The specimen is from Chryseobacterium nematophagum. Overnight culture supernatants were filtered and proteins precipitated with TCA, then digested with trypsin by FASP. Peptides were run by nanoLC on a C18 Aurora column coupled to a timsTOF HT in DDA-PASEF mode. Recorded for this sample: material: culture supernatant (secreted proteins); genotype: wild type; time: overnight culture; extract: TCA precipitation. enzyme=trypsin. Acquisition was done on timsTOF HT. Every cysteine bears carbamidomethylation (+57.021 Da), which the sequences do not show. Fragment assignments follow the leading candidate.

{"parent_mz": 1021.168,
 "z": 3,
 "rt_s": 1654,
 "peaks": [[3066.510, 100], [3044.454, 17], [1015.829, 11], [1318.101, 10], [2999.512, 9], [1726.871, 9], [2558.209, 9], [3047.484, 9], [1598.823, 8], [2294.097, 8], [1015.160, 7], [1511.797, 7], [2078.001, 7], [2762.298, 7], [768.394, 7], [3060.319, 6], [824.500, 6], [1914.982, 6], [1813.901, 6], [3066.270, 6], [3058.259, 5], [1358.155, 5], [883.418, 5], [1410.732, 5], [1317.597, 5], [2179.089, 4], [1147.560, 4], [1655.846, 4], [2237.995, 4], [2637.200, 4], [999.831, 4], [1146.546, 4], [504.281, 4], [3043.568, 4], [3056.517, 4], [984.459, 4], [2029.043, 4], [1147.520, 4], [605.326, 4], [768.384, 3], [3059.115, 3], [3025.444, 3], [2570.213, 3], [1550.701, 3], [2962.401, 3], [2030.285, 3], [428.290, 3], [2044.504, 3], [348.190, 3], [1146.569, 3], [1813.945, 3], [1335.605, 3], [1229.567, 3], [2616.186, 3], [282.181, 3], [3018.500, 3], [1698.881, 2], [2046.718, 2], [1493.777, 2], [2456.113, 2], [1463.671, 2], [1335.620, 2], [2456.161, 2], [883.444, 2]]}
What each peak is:
348.190  y3
504.281  y5
605.326  y6
768.384  y7
883.418  y8
984.459  y9
1147.520  y10
1335.605  y12
1463.671  y14
1550.701  y15
2237.995  y21
1317.597  y25^2+
2762.298  y26
2962.401  y28
428.290  b4
824.500  b8
1410.732  b13
1511.797  b14
1598.823  b15
1655.846  b16
1726.871  b17
1813.901  b18
1914.982  b19
2078.001  b20
2179.089  b21
2294.097  b22
1147.560  b22^2+
2558.209  b24
2570.213  y25-64
2616.186  y25-18
282.181  b3-18
1493.777  b14-18
1698.881  a17
999.831  precursor-64^3+
1015.160  precursor-18^3+
1318.101  y25^2+ isotope
Peptide call: VTVKPNGKPVM(ox)ENTSGASTYTDYTGVNSK
Probability correct: 99%
Lower-ranked matches: none found
Modifications: oxidation on M11
Elemental formula: C130H209N35O48S
Monoisotopic mass: 3060.4710 Da
Intensity explained: 43%
Bonds covered: 17 of 28
Order taken from the database: T2-V3, P5-K8, P9-N13, G25-V26, N27-K29